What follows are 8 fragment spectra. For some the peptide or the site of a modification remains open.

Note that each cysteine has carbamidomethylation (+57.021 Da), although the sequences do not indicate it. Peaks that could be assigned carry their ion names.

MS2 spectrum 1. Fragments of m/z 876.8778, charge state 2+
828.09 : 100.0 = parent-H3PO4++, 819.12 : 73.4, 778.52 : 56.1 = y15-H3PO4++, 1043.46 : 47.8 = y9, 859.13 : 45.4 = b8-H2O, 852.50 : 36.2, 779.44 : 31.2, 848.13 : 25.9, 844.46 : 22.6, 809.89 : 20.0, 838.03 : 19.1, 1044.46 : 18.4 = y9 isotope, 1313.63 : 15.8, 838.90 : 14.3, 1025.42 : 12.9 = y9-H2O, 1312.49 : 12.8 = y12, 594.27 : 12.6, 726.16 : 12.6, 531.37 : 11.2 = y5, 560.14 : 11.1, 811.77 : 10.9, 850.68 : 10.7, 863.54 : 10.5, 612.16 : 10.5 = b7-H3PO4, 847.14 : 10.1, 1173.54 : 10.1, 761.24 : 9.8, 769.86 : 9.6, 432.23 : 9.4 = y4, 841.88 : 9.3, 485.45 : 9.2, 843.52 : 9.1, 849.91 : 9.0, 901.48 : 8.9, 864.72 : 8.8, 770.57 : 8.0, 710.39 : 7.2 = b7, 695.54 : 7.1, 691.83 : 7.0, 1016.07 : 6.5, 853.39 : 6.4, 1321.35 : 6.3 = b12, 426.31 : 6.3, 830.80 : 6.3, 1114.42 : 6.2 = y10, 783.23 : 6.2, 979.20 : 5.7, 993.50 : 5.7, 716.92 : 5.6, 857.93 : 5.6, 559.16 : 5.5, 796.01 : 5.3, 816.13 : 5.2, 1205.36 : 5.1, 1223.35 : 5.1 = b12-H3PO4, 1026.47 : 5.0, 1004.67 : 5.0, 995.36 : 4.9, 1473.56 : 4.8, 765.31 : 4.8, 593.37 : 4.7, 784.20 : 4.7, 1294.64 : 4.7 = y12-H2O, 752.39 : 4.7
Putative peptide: VSSS[+79.9663]PTAS[+79.9663]PTFVSTPK (confidence 25%); or VSSS[+79.9663]PTASPTFVS[+79.9663]TPK (confidence 15%); or VSSS[+79.9663]PTASPTFVST[+79.9663]PK (confidence 10%); or VS[+79.9663]SSPTAS[+79.9663]PTFVSTPK (confidence 10%); or something unlisted (confidence 40%)
Precursor neutral mass: 1751.741 Da

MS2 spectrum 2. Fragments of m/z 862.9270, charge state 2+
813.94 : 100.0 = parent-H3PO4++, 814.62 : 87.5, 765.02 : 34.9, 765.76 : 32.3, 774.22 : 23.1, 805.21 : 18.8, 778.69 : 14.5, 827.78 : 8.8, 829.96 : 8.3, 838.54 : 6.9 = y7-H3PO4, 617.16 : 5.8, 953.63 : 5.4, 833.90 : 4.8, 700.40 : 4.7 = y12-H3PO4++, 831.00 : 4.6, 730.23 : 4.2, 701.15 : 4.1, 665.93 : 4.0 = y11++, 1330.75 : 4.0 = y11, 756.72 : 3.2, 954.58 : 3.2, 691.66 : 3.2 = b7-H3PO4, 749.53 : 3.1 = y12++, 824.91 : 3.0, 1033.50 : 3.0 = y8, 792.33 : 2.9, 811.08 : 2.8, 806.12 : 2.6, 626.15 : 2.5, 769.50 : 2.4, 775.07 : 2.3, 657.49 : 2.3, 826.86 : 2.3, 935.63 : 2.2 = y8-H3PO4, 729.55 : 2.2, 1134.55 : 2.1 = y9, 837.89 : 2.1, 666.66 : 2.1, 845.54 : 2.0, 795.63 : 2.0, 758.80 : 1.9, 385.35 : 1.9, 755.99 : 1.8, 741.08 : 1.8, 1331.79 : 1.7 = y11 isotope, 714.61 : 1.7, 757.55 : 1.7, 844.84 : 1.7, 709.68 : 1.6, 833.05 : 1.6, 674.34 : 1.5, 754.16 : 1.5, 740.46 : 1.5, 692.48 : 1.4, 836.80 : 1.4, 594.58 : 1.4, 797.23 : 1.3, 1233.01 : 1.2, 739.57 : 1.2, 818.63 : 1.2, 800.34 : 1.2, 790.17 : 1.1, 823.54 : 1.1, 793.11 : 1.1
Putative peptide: VKS[+79.9663]PVTPVS[+79.9663]ERPIR (confidence 60%); or VKS[+79.9663]PVT[+79.9663]PVSERPIR (confidence 40%)
Precursor neutral mass: 1723.839 Da

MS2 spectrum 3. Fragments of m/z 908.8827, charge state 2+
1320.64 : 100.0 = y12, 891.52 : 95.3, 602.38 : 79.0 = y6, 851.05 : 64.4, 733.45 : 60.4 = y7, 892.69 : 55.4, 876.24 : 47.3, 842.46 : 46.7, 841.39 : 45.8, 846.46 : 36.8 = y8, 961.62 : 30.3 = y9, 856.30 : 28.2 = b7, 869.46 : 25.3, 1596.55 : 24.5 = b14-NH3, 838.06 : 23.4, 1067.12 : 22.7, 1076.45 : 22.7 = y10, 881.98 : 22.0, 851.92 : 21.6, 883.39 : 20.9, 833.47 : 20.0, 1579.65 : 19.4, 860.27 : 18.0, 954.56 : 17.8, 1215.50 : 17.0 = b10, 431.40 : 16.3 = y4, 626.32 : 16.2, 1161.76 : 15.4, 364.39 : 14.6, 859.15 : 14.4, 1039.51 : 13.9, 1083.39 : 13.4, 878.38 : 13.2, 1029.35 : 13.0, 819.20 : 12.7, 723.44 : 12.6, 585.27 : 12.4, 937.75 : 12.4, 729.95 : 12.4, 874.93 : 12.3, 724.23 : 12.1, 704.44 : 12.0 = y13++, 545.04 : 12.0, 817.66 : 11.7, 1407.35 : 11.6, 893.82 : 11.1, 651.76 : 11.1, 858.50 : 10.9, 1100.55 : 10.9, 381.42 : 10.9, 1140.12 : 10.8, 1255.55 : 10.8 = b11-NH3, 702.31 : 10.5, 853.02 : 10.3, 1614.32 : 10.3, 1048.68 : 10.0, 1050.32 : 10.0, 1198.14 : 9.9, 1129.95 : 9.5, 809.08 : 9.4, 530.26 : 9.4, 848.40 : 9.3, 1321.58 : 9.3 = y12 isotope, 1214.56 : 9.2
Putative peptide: QNS[+79.9663]SPFDDLMGNNLGK (confidence 55%); or QNSS[+79.9663]PFDDLMGNNLGK (confidence 45%)
Precursor neutral mass: 1815.751 Da

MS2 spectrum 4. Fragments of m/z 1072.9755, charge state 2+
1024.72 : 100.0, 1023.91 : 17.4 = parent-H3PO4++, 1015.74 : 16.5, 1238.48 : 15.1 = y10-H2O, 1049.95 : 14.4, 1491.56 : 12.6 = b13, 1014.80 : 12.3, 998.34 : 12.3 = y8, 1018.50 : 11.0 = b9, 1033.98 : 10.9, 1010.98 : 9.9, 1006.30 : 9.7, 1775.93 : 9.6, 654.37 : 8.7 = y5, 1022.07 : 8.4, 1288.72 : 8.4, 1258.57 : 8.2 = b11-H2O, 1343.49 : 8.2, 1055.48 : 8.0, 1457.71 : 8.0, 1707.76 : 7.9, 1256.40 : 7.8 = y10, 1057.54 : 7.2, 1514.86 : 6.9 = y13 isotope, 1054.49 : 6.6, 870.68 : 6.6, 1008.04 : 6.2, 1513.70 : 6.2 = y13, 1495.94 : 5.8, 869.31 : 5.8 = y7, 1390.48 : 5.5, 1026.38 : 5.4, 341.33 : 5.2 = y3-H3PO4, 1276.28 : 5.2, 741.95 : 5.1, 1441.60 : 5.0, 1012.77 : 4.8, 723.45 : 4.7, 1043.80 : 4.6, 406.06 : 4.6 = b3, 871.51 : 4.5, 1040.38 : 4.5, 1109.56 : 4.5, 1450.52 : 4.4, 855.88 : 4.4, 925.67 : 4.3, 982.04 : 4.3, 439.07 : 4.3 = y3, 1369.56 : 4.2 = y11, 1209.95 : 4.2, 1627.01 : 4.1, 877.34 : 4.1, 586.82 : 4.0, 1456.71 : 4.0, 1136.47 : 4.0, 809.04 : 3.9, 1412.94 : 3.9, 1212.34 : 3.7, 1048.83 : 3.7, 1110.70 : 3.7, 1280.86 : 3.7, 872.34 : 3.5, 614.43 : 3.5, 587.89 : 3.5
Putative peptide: EEFLIGSIEEESQSQS[+79.9663]PR (confidence 95%)
Calculated mass: 2143.9311 Da
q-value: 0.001
Precursor neutral mass: 2143.936 Da

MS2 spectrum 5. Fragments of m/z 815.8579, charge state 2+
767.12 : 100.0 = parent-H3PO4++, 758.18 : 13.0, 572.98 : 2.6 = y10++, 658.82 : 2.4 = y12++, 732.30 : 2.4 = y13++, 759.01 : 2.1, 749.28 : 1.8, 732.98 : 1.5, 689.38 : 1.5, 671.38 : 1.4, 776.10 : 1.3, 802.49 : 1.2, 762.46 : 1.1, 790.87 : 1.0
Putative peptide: S[+79.9663]FGDVNEIGAREEK (confidence 90%)
Calculated mass: 1629.7036 Da
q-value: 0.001
Precursor neutral mass: 1629.701 Da

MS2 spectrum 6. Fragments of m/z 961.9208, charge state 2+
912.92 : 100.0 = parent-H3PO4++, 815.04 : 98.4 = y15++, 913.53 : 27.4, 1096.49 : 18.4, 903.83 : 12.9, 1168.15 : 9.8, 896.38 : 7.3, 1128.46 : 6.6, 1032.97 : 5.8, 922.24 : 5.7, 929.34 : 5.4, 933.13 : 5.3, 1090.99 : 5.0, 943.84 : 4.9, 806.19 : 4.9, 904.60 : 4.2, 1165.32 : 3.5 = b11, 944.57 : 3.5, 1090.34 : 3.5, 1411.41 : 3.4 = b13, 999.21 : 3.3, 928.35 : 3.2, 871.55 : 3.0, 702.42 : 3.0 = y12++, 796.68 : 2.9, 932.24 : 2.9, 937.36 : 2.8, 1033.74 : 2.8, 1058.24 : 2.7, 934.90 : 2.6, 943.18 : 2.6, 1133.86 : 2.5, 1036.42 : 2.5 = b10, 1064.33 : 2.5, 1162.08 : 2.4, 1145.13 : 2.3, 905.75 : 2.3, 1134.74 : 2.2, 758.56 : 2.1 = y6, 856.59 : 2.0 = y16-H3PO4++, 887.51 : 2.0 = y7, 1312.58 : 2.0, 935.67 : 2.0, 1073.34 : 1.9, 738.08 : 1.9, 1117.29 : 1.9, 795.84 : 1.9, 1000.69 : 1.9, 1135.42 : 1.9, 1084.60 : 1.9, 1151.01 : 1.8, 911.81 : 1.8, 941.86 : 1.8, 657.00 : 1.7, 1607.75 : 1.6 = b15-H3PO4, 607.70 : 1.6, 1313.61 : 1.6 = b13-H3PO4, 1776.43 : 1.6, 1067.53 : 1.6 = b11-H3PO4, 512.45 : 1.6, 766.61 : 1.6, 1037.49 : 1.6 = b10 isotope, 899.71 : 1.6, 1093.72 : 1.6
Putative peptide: [+42.0106]-AT[+79.9663]PGASSARDEFVYMAK (confidence 98%)
Calculated mass: 1921.8281 Da
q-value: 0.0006
Precursor neutral mass: 1921.827 Da

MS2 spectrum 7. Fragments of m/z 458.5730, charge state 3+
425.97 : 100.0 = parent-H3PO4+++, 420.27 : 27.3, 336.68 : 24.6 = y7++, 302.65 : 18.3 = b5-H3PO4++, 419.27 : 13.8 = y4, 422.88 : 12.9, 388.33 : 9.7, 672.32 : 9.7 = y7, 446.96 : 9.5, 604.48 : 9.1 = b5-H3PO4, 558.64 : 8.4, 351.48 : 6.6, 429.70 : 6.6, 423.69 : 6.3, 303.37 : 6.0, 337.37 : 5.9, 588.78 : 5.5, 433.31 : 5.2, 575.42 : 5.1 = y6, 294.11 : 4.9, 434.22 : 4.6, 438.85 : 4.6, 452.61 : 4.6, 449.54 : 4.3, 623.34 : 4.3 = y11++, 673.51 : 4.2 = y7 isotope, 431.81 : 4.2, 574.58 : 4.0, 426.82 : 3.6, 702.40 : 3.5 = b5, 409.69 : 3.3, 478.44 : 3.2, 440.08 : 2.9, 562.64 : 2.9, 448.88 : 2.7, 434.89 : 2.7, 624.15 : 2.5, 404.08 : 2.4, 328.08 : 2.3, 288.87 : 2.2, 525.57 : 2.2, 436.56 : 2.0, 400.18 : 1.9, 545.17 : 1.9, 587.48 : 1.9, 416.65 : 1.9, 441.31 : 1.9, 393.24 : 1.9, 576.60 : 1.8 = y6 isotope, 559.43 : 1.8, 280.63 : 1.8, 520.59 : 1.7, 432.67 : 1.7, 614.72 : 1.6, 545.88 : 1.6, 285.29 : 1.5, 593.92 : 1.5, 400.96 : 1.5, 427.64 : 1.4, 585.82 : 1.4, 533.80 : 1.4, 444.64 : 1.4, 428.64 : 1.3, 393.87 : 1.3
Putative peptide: KRHS[+79.9663]LPGVTNGK (confidence 99%)
Calculated mass: 1372.6976 Da
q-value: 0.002
Precursor neutral mass: 1372.697 Da

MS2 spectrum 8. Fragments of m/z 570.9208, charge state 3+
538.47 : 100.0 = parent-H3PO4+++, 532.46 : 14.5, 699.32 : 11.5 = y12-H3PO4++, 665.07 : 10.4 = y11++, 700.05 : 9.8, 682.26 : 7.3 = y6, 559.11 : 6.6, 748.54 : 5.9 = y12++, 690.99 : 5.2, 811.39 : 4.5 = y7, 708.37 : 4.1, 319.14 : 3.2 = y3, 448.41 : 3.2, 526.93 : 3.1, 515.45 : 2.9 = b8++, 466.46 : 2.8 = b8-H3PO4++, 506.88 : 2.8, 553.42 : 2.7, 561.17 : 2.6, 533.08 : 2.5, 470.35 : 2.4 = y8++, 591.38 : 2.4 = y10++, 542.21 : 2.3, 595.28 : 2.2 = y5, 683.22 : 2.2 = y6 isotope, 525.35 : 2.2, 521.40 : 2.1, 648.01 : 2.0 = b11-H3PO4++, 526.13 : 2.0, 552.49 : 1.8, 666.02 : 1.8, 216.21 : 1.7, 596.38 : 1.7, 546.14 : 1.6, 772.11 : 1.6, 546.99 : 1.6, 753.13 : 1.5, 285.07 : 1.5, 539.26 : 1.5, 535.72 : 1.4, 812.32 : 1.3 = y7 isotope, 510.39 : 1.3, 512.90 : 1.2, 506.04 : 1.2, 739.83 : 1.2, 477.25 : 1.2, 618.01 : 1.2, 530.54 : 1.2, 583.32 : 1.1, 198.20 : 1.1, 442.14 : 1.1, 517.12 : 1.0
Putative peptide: SKS[+79.9663]FNQKESFEGSR (confidence 90%); or S[+79.9663]KSFNQKESFEGSR (confidence 5%)
Calculated mass: 1709.7410 Da
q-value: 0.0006
Precursor neutral mass: 1709.741 Da

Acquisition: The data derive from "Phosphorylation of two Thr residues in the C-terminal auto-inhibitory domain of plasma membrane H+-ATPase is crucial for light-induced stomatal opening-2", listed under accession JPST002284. This sample is of Arabidopsis thaliana origin. The digestion used trypsin. Instrument used: LTQ Orbitrap. Expect fragment mass errors of up to 0.5 m/z.